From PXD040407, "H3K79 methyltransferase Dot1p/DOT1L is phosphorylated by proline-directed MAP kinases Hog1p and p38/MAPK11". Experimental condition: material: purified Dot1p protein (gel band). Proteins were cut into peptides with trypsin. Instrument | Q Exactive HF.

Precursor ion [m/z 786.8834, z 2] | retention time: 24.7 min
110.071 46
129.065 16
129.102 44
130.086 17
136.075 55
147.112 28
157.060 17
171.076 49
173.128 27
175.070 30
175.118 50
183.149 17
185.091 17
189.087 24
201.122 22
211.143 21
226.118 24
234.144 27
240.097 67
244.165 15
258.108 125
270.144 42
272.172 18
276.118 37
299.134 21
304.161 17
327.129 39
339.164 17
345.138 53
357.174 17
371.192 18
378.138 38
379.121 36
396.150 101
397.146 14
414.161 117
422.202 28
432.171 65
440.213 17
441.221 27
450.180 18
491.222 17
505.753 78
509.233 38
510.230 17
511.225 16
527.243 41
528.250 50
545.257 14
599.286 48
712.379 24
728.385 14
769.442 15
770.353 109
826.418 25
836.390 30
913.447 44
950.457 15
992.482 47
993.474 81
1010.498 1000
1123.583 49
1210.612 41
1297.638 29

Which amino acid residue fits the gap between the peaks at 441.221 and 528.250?
The two peaks differ by 87.029; this matches serine (S), residue mass 87.032.

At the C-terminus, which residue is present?
Arginine, R.

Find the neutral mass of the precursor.
The neutral mass is 1571.752 Da, from (m/z − 1.00728) × 2.

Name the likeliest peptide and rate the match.
- SSTSSIPSNLASHER (secure, 99%)

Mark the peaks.
y1: 175.118
y2: 304.161
y3: 441.221
y4: 528.250
y5: 599.286
y6: 712.379
y7: 826.418
y8: 913.447
y9: 1010.498
y9^2+: 505.753
y10: 1123.583
y11: 1210.612
y12: 1297.638
b2: 175.070
b3: 276.118
b5: 450.180
y4-NH3: 511.225
y9-H2O: 992.482
y9-NH3: 993.474
b2-H2O: 157.060
b3-H2O: 258.108
b4-H2O: 345.138
b5-H2O: 432.171
b6-H2O: 545.257
int. ST-H2O: 171.076
int. SI-CO: 173.128
int. IP-CO: 183.149
int. PS: 185.091
int. ST: 189.087
int. SI: 201.122
int. IP: 211.143
int. PSN: 299.134
H immonium: 110.071

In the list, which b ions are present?
b2, b3 and b5.

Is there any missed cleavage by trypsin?
No site was missed.

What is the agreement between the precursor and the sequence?
The deviation from the calculated m/z of 786.8843 is -1.1 ppm.